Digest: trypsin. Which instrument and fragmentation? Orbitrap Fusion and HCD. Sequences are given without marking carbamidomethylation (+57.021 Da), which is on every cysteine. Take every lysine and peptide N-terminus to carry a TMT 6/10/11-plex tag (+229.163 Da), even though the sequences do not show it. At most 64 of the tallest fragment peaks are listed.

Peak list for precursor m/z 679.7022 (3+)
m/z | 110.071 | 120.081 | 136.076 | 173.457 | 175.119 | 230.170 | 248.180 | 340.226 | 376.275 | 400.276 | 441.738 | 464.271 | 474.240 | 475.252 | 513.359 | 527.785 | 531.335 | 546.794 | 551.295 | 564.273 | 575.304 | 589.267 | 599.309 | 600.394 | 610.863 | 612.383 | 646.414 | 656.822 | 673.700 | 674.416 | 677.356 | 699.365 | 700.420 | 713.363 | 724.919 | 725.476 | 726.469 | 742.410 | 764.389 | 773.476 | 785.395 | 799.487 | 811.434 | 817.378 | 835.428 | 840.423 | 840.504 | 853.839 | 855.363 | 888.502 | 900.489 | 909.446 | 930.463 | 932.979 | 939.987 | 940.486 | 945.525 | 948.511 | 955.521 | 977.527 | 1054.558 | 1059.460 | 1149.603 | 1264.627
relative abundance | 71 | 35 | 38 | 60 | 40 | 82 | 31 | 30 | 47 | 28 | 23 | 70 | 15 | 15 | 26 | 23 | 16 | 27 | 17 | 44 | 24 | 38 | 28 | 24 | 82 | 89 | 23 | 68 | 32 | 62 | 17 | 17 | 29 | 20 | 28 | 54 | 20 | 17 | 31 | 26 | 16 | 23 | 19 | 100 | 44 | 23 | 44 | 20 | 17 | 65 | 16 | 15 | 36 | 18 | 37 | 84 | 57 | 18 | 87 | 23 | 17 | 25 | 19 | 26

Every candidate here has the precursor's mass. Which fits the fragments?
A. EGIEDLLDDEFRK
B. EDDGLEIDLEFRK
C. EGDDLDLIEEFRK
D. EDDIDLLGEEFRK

Which one? D, EDDIDLLGEEFRK.

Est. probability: 0.99
Fragment assignments: {"immonium F": 120.081, "whole tag": 230.170, "y3 2+": 340.226, "y1": 376.275, "b2": 474.240, "b3": 589.267, "y8 2+": 610.863, "prec-H2O 3+": 673.700, "y10 2+": 724.919, "b5": 817.378, "b6": 930.463, "y6-NH3": 977.527}